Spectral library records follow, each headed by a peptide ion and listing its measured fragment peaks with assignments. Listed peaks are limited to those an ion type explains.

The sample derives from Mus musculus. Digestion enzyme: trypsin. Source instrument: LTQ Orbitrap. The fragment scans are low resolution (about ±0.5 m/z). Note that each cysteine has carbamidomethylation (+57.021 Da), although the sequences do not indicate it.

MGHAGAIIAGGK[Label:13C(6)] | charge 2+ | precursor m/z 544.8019
[822.3,4] [b9],
[764.5,5] [y9 isotope],
[763.5,17] [y9],
[751.3,5] [b8],
[693.3,5] [y8 isotope],
[692.3,29] [y8],
[564.3,3] [y6],
[536.0,54] [precursor-H2O++],
[525.2,6] [b6],
[479.4,9] [y11++],
[450.8,100] [y10++],
[398.3,2] [b4 isotope],
[397.2,12] [b4],
[369.2,5] [a4],
[338.3,3] [y4],
[326.2,5] [b3],
[308.1,3] [b3-H2O]
Confidence: almost certain

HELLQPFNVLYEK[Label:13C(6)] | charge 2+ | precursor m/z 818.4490
[1498.8,9] [y12],
[1483.9,5] [b12],
[1370.8,14] [y11 isotope],
[1369.6,52] [y11],
[1354.7,8] [b11],
[1257.7,9] [y10 isotope],
[1256.7,28] [y10],
[1192.7,3] [b10 isotope],
[1191.7,9] [b10],
[1144.7,6] [y9 isotope],
[1143.6,29] [y9],
[1126.7,14] [y9-NH3],
[1078.5,9] [b9],
[1016.6,19] [y8 isotope],
[1015.6,100] [y8],
[979.6,4] [b8],
[809.6,21] [precursor-H2O++],
[754.5,4] [y6-NH3],
[622.5,4] [b5 isotope],
[621.4,51] [b5],
[593.5,5] [a5],
[558.4,6] [y4],
[508.2,5] [y8++],
[494.4,4] [b4 isotope],
[493.4,17] [b4],
[380.1,5] [b3],
[362.2,25] [b3-H2O],
[267.2,8] [b2],
[249.1,7] [b2-H2O]
Confidence: almost certain

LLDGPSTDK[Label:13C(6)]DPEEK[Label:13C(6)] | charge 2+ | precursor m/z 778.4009
[1403.5,4] [b13],
[1329.5,2] [y12],
[1275.6,1] [b12 isotope],
[1274.5,13] [b12],
[1214.5,2] [y11],
[1157.5,3] [y10],
[1049.4,9] [b10 isotope],
[1048.3,100] [b10],
[1030.4,17] [b10-H2O],
[933.4,5] [b9],
[799.2,4] [b8],
[769.4,6] [precursor-H2O++],
[757.4,6] [y6],
[684.2,1] [b7],
[665.3,7] [y12++],
[607.6,44] [y11++],
[509.2,3] [y4 isotope],
[508.2,62] [y4],
[490.2,4] [y4-H2O],
[282.4,9] [y2]
Confidence: almost certain

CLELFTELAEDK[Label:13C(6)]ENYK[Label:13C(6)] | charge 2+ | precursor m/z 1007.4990
[1740.6,11] [y14],
[1611.8,19] [y13],
[1584.5,16] [b13],
[1567.8,29] [b13-NH3],
[1566.5,9] [b13-H2O],
[1499.5,15] [y12 isotope],
[1498.5,59] [y12],
[1481.4,10] [y12-H2O isotope],
[1480.6,13] [y12-H2O],
[1352.4,16] [y11 isotope],
[1351.5,90] [y11],
[1303.4,15] [b11-H2O],
[1250.3,36] [y10],
[1232.4,15] [y10-H2O],
[1188.5,10] [b10-H2O],
[1122.5,10] [y9 isotope],
[1121.6,58] [y9],
[988.3,23] [b8-H2O],
[937.3,56] [y7],
[931.4,11] [b15++],
[919.3,26] [y7-H2O],
[875.2,20] [b7-H2O],
[870.9,32] [y14++],
[808.3,40] [y6],
[749.8,10] [y12++],
[728.3,11] [b12++],
[693.3,100] [y5],
[675.3,15] [y5-H2O],
[559.1,18] [y4],
[541.2,18] [y4-H2O],
[430.3,20] [y3],
[403.1,22] [b3],
[385.1,8] [b3-H2O]
Confidence: almost certain

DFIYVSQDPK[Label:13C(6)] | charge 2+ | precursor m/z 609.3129
[969.3,8] [b8 isotope],
[968.2,36] [b8],
[955.4,21] [y8],
[843.3,20] [y7 isotope],
[842.3,100] [y7],
[725.2,5] [b6],
[679.2,56] [y6],
[639.2,9] [b5 isotope],
[638.2,39] [b5],
[580.3,65] [y5],
[493.1,13] [y4],
[478.1,12] [y8++],
[376.2,14] [b3],
[263.0,30] [b2],
[250.2,30] [y2]
Confidence: almost certain